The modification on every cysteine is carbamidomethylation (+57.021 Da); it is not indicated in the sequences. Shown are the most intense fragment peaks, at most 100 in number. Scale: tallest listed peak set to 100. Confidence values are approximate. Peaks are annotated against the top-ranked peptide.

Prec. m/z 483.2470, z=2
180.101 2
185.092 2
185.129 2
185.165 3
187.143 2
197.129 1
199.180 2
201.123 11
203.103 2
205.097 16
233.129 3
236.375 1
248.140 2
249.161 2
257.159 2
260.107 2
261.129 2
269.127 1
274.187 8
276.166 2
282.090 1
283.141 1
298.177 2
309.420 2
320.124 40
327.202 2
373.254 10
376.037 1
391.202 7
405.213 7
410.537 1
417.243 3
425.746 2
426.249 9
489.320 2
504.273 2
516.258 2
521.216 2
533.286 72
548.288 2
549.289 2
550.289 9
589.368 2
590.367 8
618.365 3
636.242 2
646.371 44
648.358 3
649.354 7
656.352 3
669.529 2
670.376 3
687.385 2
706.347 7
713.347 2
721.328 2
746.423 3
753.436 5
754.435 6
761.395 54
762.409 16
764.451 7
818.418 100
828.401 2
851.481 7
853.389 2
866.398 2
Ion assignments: y2 +VR 274.187, y3 +V 373.254, y4 +C 533.286, y5 +I 646.371, y6 +N[Deamidated] 761.395, y7 +G 818.418, b2 +FG 205.097, b3 +N[Deamidated] 320.124, y2-NH3 257.159, y4-NH3 516.258, int CV 260.107
Peptide: FGN[Deamidated]ICVVR (0.99)
Molecular formula: C42H68N12O12S | Monoisotopic mass: 964.4800 Da | Mass error: -0.6 ppm | Matched intensity: 65% | Backbone bonds with an ion: 6 of 7 | Order not shown by the fragments: V7-R8

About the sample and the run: The specimen is from Homo sapiens. Conditions of this sample: run type: fraction series; material: cell lysate tryptic digest; method: 2D SCX-RP UHPLC-MS/MS, long gradients; fraction: SCX 20 mM salt step. The protease here was trypsin. The peptide ions were fragmented by HCD.